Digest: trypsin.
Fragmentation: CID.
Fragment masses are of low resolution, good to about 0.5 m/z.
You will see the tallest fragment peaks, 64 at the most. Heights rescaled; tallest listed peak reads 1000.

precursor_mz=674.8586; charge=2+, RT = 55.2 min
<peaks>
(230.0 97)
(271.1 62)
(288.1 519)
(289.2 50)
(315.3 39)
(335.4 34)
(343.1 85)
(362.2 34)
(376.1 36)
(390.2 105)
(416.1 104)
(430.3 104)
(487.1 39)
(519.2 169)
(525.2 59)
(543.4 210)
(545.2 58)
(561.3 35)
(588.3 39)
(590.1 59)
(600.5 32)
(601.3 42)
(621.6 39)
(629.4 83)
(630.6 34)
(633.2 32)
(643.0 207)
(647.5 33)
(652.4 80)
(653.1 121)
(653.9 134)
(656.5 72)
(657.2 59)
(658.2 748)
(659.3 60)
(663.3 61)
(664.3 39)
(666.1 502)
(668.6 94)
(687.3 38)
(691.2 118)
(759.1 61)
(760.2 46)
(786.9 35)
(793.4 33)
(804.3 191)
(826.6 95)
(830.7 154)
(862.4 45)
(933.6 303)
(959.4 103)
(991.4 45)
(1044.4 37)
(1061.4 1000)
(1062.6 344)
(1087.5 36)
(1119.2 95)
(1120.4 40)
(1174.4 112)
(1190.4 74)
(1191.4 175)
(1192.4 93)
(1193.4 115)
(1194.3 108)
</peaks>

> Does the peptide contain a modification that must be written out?
Yes. What should be reported: a TMT 6/10/11-plex tag on the N-terminus and carbamidomethylation on C1.

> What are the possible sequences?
{"[TMT6plex]-C[Carbamidomethyl]EATIEQLR": "confident, 99%"}

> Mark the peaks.
mz,ion
271.1,y2-NH3
288.1,y2
362.2,a1
390.2,b1
416.1,y3
519.2,b2
545.2,y4
590.1,b3
658.2,y5
659.3,y5 M+1
666.1,precursor-H2O++
691.2,b4
804.3,b5
933.6,b6
959.4,y8
1044.4,b7-NH3
1061.4,b7
1174.4,b8

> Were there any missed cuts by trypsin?
Missed cleavages: none.

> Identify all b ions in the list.
b1, b2, b3, b4, b5, b6, b7 and b8.